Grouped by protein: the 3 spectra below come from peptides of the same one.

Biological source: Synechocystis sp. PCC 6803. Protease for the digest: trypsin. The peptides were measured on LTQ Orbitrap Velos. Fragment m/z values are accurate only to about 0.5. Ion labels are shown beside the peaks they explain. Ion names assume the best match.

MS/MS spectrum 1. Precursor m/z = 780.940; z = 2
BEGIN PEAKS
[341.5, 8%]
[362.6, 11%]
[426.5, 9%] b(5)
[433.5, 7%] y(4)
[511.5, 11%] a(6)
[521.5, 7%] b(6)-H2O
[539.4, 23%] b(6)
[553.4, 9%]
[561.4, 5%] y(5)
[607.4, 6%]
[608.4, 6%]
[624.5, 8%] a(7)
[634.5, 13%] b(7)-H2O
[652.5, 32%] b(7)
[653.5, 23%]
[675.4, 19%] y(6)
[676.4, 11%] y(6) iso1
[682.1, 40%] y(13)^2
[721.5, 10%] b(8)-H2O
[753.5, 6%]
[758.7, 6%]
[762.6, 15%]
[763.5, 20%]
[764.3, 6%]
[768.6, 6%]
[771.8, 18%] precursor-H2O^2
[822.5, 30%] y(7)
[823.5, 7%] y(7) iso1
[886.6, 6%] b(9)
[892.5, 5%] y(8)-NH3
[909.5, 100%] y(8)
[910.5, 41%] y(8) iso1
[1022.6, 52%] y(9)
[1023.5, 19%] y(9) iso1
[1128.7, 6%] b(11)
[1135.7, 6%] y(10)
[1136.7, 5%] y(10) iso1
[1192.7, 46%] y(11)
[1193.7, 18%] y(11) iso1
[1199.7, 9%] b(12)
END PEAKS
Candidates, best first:
1. VVGIGLISFNQATNK (99%)

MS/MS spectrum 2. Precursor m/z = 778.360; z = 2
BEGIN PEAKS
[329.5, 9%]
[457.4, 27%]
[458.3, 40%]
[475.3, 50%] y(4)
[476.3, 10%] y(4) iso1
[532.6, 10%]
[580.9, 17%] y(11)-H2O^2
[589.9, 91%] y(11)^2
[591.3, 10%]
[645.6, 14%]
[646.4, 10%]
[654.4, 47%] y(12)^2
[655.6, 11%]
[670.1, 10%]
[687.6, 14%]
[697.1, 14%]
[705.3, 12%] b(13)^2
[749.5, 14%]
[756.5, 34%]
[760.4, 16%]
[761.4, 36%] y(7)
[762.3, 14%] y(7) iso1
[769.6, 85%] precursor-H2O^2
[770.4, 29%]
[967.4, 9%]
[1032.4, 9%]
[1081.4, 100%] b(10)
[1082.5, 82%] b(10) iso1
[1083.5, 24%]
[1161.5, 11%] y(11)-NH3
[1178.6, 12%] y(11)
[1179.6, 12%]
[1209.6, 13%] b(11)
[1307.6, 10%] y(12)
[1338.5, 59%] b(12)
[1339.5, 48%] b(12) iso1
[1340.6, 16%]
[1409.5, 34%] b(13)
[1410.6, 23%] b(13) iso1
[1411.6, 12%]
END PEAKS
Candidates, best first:
1. TFEGGFRGNDQEAK (99%)

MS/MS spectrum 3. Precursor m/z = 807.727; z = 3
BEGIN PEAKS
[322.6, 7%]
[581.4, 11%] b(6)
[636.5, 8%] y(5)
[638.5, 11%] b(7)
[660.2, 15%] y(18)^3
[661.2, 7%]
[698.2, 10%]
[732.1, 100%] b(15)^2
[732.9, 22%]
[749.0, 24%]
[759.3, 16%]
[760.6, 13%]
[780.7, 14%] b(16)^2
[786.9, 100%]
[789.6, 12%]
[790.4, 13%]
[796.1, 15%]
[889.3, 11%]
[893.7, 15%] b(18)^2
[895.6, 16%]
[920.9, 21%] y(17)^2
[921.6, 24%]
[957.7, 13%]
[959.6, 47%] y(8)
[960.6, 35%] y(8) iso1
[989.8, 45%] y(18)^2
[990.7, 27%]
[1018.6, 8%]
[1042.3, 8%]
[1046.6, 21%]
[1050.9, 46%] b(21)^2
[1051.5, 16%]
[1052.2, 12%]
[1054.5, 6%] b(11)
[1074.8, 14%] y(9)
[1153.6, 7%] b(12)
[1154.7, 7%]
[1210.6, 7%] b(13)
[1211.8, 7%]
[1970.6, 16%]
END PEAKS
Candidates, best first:
1. SGSVIHGMEGVVGHDPILAQDM(ox)R (99%)

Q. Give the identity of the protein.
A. NAD(P)H-quinone oxidoreductase chain 5 (ndhF, Q55429).

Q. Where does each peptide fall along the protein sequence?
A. VVGIGLISFNQATNK (21-35), SGSVIHGMEGVVGHDPILAQDMR (360-382), TFEGGFRGNDQEAK (453-466).

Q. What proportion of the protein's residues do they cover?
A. In residues: 52 of 681, or 8%.